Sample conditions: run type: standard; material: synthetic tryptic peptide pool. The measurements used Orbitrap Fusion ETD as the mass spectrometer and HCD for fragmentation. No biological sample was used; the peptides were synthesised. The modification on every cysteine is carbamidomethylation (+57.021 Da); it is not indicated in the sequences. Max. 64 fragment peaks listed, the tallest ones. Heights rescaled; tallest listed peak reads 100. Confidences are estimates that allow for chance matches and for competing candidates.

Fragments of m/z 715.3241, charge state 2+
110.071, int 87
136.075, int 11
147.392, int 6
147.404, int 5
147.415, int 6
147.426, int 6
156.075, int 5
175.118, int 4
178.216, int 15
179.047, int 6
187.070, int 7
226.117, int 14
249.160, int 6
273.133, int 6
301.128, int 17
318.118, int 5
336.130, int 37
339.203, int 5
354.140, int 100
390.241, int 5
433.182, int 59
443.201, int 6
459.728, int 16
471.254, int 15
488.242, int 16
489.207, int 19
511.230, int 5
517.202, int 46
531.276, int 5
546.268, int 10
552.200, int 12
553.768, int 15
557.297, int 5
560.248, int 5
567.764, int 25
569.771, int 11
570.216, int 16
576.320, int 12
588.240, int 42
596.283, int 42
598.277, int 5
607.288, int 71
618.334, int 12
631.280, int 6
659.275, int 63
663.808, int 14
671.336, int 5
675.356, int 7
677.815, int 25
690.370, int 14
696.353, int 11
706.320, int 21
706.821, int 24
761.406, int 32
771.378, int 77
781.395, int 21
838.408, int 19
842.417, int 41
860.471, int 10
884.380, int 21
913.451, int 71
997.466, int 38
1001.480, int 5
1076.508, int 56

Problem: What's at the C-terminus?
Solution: Glycine, written G.

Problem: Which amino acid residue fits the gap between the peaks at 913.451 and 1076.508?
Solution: Delta = 163.057; match: tyrosine (Y) (residue mass 163.063).

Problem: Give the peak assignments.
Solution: 433.182 (y4), 546.268 (y5), 771.378 (y7), 842.417 (y8), 913.451 (y9), 1076.508 (y10), 607.288 (y11^2+), 354.140 (b3), 517.202 (b4), 588.240 (b5), 659.275 (b6), 884.380 (b8), 997.466 (b9), 567.764 (b10^2+), 596.283 (b11^2+), 677.815 (b12^2+), 336.130 (b3-18), 489.207 (a4), 560.248 (a5), 631.280 (a6), 706.320 (precursor-18^2+), 706.821 (precursor-17^2+), 226.117 (int PQ), 273.133 (int HY-28), 301.128 (int HY), 339.203 (int PQL), 443.201 (int HYAA), 696.353 (int PQLHGY), 110.071 (imm. H), 136.075 (imm. Y)

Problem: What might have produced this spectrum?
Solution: {"SEHYAAPQLHGYG": "probable"}

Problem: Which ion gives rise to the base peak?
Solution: The peak at m/z 354.140 is assigned to b3, which represents the first 3 residues (SEH), charge 1+.